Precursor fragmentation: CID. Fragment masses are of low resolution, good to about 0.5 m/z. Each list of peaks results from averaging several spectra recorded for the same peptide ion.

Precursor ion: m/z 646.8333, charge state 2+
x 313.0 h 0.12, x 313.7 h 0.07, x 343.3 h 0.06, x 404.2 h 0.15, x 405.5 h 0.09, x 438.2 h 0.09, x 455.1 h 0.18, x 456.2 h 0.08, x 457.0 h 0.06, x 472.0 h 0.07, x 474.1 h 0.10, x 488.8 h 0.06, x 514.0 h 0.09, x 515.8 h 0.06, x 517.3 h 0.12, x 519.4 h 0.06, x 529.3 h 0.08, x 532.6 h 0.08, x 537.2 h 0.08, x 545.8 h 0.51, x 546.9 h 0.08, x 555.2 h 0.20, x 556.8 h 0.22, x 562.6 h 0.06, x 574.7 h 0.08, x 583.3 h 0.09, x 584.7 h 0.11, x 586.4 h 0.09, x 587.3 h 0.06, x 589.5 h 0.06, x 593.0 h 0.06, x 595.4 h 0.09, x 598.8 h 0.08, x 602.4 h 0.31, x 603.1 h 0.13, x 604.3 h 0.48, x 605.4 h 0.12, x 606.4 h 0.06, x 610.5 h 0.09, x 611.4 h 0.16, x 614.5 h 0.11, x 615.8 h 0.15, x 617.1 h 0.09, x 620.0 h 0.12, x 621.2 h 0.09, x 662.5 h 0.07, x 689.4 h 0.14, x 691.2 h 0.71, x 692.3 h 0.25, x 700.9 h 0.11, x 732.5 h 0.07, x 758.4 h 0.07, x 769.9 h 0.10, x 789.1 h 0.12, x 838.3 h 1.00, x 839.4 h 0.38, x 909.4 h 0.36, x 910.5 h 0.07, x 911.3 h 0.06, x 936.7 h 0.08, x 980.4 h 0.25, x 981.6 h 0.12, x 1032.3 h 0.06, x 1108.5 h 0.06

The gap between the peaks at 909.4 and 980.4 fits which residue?
A residue mass of 71.0, that of alanine (A), matches the observed gap of 71.0.

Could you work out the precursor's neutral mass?
1291.652 Da, which is the difference m/z − 1.00728 multiplied by 2.

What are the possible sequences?
1. LAQAAFSSLNDR (prob. 99%)

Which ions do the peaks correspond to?
y(3) = 404.2 | y(4) = 517.3 | y(5) = 604.3 | y(6) = 691.2 | y(7) = 838.3 | y(8) = 909.4 | y(9) = 980.4 | y(10) = 1108.5 | b(3) = 313.0 | b(5) = 455.1 | b(6) = 602.4 | b(7) = 689.4 | y(10)-H2O++ = 545.8 | b(5)-NH3 = 438.2 | b(8)-H2O = 758.4 | y(5) 13C = 605.4 | y(6) 13C = 692.3 | y(7) 13C = 839.4 | y(8) 13C = 910.5 | y(9) 13C = 981.6

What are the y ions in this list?
y3, y4, y5, y6, y7, y8, y9 and y10.